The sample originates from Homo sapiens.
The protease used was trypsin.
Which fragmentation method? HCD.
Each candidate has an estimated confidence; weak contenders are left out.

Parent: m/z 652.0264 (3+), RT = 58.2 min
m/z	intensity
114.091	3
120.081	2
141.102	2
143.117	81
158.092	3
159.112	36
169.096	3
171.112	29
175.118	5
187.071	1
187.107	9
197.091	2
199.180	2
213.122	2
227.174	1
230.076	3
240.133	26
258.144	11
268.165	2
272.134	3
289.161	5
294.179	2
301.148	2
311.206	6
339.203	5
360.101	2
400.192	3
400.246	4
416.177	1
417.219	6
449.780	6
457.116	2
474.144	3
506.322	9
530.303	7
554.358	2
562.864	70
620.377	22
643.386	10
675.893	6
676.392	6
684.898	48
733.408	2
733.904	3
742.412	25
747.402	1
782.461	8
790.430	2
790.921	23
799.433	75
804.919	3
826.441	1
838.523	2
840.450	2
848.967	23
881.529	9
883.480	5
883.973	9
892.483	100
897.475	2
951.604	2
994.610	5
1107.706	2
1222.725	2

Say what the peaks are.
a(2) (143.117); y(1)-NH3 (158.092); internal VS-CO (159.112); internal VS-H2O (169.096); b(2) (171.112); y(1) (175.118); internal VS (187.107); internal LL-CO (199.180); internal LL (227.174); internal ND (230.076); b(3)-H2O (240.133); b(3) (258.144); y(3)-NH3 (272.134); y(3) (289.161); internal SVN (301.148); b(4)-H2O (339.203); internal DED (360.101); y(4)-NH3 (400.192); y(7)++ (400.246); internal SVND (416.177); y(4) (417.219); y(8)++ (449.780); internal NDED (474.144); y(9)++ (506.322); y(5) (530.303); y(10)++ (562.864); y(11)++ (620.377); y(6) (643.386); y(12)-H2O++ (675.893); y(12)-H2O++ iso1 (676.392); y(12)++ (684.898); y(13)-H2O++ (733.408); y(13)-NH3++ (733.904); y(13)++ (742.412); y(7)-NH3 (782.461); y(14)-H2O++ (790.430); y(14)-NH3++ (790.921); y(14)++ (799.433); y(15)-NH3++ (840.450); y(15)++ (848.967); y(8)-NH3 (881.529); y(16)-H2O++ (883.480); y(16)-NH3++ (883.973); y(16)++ (892.483); y(9)-NH3 (994.610); y(11)-NH3 (1222.725)

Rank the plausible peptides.
AVSVNDEDLLVRILQGGR
Conf.: secure

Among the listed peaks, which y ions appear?
y1, y3, y4, y5, y6, y7, y8, y9, y10, y11, y12, y13, y14, y15 and y16.